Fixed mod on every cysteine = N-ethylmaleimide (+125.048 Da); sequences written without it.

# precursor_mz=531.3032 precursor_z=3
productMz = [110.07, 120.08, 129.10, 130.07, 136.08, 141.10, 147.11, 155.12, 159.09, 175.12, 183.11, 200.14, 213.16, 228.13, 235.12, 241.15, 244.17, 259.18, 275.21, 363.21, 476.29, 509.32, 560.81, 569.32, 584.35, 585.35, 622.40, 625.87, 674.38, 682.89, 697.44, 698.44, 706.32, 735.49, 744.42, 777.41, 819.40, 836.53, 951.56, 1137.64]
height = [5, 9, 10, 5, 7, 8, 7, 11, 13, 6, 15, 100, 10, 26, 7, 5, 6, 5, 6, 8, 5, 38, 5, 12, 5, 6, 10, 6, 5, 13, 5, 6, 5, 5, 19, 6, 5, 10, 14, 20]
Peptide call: NINIWDTLLPHKK
Chance of being right: 99%
Modifications: none | Chemical formula: C74H118N20O19 | Calculated monoisotopic mass: 1590.8882 Da | Explained intensity: 69% | Protein match: Uncharacterized protein DmX (Rbcn-3A, Q24593) | Protein positions: 3271-3283
Peak identities: 147.11 y1; 275.21 y2; 509.32 y4; 622.40 y5; 735.49 y6; 836.53 y7; 951.56 y8; 476.29 y8²⁺; 1137.64 y9; 569.32 y9²⁺; 625.87 y10²⁺; 682.89 y11²⁺; 228.13 b2; 129.10 y1-H2O; 560.81 y9-NH3²⁺; 674.38 y11-NH3²⁺; 200.14 a2; 235.12 internal PH; 363.21 internal PHK; 110.07 imm H; 159.09 imm W

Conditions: The sample under study is from Drosophila melanogaster. Conditions of this sample: strain: S2R+; material: cells; genotype: control knockdown (lacZ dsRNA). Protease used: trypsin. The peptide ions were fragmented by HCD; the mass spectrometer was Q Exactive Plus.